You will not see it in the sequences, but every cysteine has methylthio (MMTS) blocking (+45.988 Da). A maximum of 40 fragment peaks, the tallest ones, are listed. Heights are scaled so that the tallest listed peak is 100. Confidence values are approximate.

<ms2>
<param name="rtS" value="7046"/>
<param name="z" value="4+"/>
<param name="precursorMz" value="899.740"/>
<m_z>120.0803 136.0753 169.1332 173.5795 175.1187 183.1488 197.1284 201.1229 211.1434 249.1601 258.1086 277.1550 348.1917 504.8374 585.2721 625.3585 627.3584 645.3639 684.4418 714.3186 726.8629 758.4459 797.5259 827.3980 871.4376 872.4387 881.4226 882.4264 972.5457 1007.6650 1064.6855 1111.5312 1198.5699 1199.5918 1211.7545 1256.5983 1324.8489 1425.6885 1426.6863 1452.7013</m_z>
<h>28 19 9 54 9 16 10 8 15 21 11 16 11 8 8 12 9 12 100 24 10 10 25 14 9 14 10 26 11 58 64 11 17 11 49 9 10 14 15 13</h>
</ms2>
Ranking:
* YIAPTVLVDVQETEPVMQEEIFGPILPLVTVR (90%)
Modified residues: none; Monoisotopic mass: 3594.9259 Da; Matched intensity: 70%; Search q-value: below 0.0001
Ion assignments:
| m/z | ion |
|---|---|
| 684.44 | y6 |
| 1064.69 | y10 |
| 1007.67 | y9 |
| 1211.75 | y11 |
| 120.08 | immonium F |
| 797.53 | y7 |
| 714.32 | int. PVMQEE |
| 249.16 | a2 |
| 136.08 | immonium Y |
| 277.16 | b2 |
| 183.15 | int. PI-CO |
| 211.14 | int. PI |
| 645.36 | b6 |
| 625.36 | int. PTVLVD |
| 348.19 | b3 |
| 972.55 | b9 |
| 258.11 | int. QE |
| 197.13 | int. PV |
| 758.45 | b7 |
| 1324.85 | y12 |
| 175.12 | y1 |
| 169.13 | int. PV-CO |
| 201.12 | int. TV |
| 585.27 | int. PVMQE |

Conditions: In terms of species, the sample is from Mus musculus. The study compares the lacrimal gland proteome of a mouse model of Sjögren's disease and aqueous-deficient dry eye with wild-type control mice. Lacrimal glands from 38-week-old male NOD-derived NOR/LtJ mice and age- and sex-matched BALB/c controls were analysed by label-free quantitative proteomics. Conditions of this sample: material: lacrimal gland; strain: BALB/c; health: healthy control; time: 38 weeks of age; extract: urea lysate, S-Trap tryptic digest. The protease used was trypsin. The instrument was Orbitrap Fusion ETD, and the fragmentation method was HCD.